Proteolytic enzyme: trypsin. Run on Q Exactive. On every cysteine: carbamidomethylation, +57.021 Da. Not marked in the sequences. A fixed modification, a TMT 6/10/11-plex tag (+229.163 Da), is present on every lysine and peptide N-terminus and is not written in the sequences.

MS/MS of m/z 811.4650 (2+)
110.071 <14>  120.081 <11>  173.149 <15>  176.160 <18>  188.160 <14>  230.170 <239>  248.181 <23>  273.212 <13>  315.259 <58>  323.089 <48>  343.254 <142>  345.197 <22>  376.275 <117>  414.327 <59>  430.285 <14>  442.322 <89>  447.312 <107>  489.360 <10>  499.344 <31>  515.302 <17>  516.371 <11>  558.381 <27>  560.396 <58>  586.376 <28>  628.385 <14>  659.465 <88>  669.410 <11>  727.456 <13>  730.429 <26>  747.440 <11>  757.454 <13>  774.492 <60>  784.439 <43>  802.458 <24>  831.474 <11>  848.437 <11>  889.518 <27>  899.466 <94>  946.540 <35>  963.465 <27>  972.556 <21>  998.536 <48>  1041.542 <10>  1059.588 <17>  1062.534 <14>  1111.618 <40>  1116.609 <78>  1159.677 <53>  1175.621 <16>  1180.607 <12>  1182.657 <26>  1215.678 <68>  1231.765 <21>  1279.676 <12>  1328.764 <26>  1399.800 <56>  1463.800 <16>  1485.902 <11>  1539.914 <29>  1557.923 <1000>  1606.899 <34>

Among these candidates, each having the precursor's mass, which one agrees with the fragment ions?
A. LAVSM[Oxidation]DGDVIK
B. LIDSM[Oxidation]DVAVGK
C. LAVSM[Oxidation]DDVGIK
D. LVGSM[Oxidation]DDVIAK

D = LVGSM[Oxidation]DDVIAK. Matching b and y ions: 5 for A, 3 for B, 5 for C and 16 for D.

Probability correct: 0.99
Interpreted peaks:
230.170  cleaved tag
343.254  b1
376.275  y1
447.312  y2
899.466  b7-CH4SO
442.322  b2
659.465  y4
1116.609  y9-CH4SO
1215.678  y10-CH4SO
774.492  y5
414.327  a2
560.396  y3
315.259  a1
998.536  b8-CH4SO
784.439  b6-CH4SO
1111.618  b9-CH4SO
499.344  b3
586.376  b4
889.518  y6
558.381  a4
963.465  b7
1182.657  b10-CH4SO
802.458  precursor-H2O++
972.556  y7-CH4SO
1059.588  y8-CH4SO
1175.621  b9
430.285  y2-NH3
1062.534  b8
1180.607  y9
1279.676  y10
848.437  b6
669.410  b5-CH4SO